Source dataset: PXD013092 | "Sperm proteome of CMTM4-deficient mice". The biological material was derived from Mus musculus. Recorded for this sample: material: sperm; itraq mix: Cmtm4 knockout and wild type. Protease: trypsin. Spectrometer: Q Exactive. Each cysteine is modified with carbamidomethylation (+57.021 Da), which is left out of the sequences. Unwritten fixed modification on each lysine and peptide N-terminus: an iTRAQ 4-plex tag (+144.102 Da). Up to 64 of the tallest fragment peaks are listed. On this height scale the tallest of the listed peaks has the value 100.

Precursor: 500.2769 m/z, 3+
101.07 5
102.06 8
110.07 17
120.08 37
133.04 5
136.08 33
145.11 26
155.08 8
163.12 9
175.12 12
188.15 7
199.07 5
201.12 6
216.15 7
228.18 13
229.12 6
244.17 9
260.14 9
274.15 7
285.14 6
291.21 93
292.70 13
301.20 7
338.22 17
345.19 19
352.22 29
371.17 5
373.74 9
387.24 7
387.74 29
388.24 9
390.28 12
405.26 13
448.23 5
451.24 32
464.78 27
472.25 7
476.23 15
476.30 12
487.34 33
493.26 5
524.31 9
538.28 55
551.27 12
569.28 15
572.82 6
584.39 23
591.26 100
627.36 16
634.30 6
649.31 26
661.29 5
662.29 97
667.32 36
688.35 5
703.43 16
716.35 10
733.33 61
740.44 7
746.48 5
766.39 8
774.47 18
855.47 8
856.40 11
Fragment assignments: 101.07 -> Q immonium; 102.06 -> E immonium; 110.07 -> H immonium; 120.08 -> F immonium; 145.11 -> cleaved tag; 244.17 -> y3(2+); 274.15 -> b1; 285.14 -> b4(2+); 291.21 -> y1; 292.70 -> y4(2+); 390.28 -> y2; 487.34 -> y3; 551.27 -> b4-H2O; 569.28 -> b4; 584.39 -> y4; 688.35 -> a5; 716.35 -> b5
Ranked matches:
1) EHSAFQAPPVK 90%
PTMs: only the fixed ones | Molecular formula: C63[13C]6H107N17[15N]2O18 | Monoisotopic mass: 1497.8183 Da | Matched intensity: 28% | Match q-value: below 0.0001 | Protein: Translocating chain-associated membrane protein 1 (Tram1, Q91V04) | Residues: 325-335 | Taxon: Mus musculus | Neutral mass: 1497.809 Da